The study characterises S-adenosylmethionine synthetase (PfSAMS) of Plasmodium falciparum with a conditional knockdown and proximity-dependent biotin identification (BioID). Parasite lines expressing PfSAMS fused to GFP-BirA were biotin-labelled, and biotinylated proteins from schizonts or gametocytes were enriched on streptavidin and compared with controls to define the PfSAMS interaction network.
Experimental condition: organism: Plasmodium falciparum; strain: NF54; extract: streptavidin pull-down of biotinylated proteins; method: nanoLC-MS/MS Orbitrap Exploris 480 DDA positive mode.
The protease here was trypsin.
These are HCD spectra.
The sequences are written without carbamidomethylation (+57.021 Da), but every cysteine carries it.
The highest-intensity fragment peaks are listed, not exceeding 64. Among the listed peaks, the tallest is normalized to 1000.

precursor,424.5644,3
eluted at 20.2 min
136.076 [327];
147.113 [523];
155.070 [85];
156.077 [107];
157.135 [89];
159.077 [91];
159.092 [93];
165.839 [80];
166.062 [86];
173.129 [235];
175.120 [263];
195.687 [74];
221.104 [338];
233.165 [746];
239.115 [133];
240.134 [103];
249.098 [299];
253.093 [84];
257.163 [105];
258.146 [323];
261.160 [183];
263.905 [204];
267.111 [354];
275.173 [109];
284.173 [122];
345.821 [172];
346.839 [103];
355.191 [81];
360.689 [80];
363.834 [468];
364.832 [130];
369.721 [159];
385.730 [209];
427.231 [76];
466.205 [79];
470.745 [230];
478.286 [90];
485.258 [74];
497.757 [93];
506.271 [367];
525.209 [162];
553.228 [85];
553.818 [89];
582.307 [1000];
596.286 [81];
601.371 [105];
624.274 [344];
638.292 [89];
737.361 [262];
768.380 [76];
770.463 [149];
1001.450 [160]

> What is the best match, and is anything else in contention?
- FLASDHNVIQK (very high, 99%)

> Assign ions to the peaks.
147.113 -> y(1) +K, 275.173 -> y(2) +Q, 601.371 -> y(5) +NVI, 369.721 -> y(6)(2+) +H, 427.231 -> y(7)(2+) +D, 470.745 -> y(8)(2+) +S, 506.271 -> y(9)(2+) +A, 261.160 -> b(2) +FL, 257.163 -> y(2)-H2O, 258.146 -> y(2)-NH3, 497.757 -> y(9)-NH3(2+), 233.165 -> a(2), 466.205 -> int. DHNV

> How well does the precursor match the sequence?
From the calculated m/z, 424.5629, an error of +3.4 ppm follows.

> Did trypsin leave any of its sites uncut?
It has none.

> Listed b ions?
b2.

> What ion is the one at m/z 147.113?
The peak at m/z 147.113 is assigned to y(1), which represents the last residue (K), charge 1+.